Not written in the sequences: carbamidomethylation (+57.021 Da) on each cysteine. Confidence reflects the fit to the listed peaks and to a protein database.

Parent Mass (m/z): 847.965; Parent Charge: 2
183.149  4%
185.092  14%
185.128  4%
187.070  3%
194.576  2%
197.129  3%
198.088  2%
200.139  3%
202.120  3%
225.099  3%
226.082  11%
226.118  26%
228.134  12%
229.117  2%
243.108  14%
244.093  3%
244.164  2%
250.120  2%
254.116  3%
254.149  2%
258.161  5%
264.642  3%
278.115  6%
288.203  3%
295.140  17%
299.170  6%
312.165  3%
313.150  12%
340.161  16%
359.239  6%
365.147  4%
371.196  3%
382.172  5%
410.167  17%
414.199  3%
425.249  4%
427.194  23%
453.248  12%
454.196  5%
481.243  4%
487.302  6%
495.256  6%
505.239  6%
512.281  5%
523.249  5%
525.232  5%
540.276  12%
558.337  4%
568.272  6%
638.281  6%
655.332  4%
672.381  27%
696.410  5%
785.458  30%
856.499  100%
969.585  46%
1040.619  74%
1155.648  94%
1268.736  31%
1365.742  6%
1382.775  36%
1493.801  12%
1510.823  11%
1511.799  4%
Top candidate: SPQNLDAIALNAQALR
Match confidence: very strong, 99%
Modified residues: none; Monoisotopic mass: 1693.9111 Da; Intensity explained: 86%; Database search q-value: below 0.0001; Protein: J domain-containing protein (LMXM_14_1330, E9APY1); Precursor neutral mass: 1693.915 Da; Order not shown by the fragments: S1-P2, L15-R16
What each peak is: b_2 (185.092), internal AI (185.128), internal DA (187.070), internal NL-CO (200.139), internal PQ (226.118), internal NL (228.134), internal LD (229.117), internal QN (243.108), y_2 (288.203), b_3-H2O (295.140), internal ALN (299.170), b_3 (313.150), internal PQN (340.161), y_3 (359.239), b_4-NH3 (410.167), internal NLDA (414.199), b_4 (427.194), internal PQNL (453.248), y_4 (487.302), a_5 (512.281), b_5-NH3 (523.249), b_5 (540.276), y_5 (558.337), internal PQNLD (568.272), b_6-NH3 (638.281), y_6 (672.381), y_7 (785.458), y_8 (856.499), y_9 (969.585), y_10 (1040.619), y_11 (1155.648), y_12 (1268.736), y_13-NH3 (1365.742), y_13 (1382.775), y_14-NH3 (1493.801), y_14 (1510.823)

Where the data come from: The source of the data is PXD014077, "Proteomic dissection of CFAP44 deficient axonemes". Sample organism: Leishmania mexicana MHOM/GT/2001/U1103. The study asks how loss of the axonemal protein CFAP44 changes the protein composition of the Leishmania mexicana flagellar axoneme. Flagellar skeletons were purified from CFAP44 knockout promastigotes and the parental Cas9 T7 line and compared by label-free quantitative proteomics. Conditions of this sample: strain: MHOM/GT/2001/U1103 Cas9 T7; material: flagellar skeletons (axonemes) of promastigotes; genotype: parental (Cas9 T7); extract: detergent- and salt-insoluble flagellar skeleton fraction. The protease here was trypsin. Spectra from Q Exactive, fragmentation method HCD.